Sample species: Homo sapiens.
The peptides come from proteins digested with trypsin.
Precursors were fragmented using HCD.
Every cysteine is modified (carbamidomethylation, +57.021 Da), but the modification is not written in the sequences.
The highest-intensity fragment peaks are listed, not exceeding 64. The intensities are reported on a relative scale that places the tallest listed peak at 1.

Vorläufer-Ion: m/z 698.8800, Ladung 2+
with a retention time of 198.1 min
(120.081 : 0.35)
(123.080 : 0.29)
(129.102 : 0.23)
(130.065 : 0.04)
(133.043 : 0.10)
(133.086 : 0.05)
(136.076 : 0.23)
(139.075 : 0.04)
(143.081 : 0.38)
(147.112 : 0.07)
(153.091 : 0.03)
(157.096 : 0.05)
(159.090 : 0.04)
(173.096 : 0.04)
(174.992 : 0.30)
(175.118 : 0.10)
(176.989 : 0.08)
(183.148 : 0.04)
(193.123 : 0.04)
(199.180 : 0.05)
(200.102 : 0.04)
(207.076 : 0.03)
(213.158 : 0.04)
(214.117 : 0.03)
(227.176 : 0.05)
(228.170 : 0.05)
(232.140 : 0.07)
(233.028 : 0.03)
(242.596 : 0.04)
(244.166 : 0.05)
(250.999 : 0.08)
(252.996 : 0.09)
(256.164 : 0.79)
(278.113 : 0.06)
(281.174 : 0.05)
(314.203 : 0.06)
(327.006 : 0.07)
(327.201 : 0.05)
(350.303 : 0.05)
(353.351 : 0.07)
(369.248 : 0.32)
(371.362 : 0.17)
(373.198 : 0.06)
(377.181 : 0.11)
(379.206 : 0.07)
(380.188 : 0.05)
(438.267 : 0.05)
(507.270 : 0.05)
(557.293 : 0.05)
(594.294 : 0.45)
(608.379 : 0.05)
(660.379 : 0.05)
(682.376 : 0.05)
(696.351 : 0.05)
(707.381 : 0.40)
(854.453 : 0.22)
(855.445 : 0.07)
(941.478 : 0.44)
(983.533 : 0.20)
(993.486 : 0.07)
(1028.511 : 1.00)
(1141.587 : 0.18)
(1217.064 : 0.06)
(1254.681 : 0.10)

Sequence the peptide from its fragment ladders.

With a charge of 2+, the precursor at m/z 698.8800 amounts to 1395.745 Da as a neutral molecule.

The y series is read from the C-terminus and starts from water plus a proton (19.018):
y1 175.118: +156.100 = R
y2 232.140: +57.022 = G
y3 379.206: +147.066 = F
y4 507.270: +128.064 = Q
y5 594.294: +87.024 = S
y6 707.381: +113.087 = L/I
y7 854.453: +147.072 = F
y8 941.478: +87.025 = S
y9 1028.511: +87.033 = S
y10 1141.587: +113.076 = L/I
y11 1254.681: +113.094 = L/I
Taking the last y ion from MH+ leaves 142.07 = a mass that would fit A + A

b ions: N-terminus first, starting mass one proton (1.007):
b(n) 143.081: +142.074 = a mass that would fit A + A
b(n) 256.164: +113.083 = L/I
b(n) 369.248: +113.084 = L/I

Together the steps give <gap 142.074>LLSSFLSQFGR, with each open stretch written as its mass. L stands for leucine or isoleucine, which have the same mass.

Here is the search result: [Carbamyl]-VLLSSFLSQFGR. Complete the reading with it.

142.074 = [Carbamyl]-V (calculated 142.074)
Its calculated mass is 1395.751 Da, and the precursor gives 1395.745.

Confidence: 99%
Assignments: 120.08 = imm F | 143.08 = b(1) | 175.12 = y(1) | 199.18 = int. LL-CO | 227.18 = int. LL | 228.17 = a(2) | 232.14 = y(2) | 256.16 = b(2) | 314.20 = int. LLS | 369.25 = b(3) | 379.21 = y(3) | 438.27 = b(4)-H2O | 507.27 = y(4) | 594.29 = y(5) | 707.38 = y(6) | 854.45 = y(7) | 941.48 = y(8) | 1028.51 = y(9) | 1141.59 = y(10) | 1254.68 = y(11)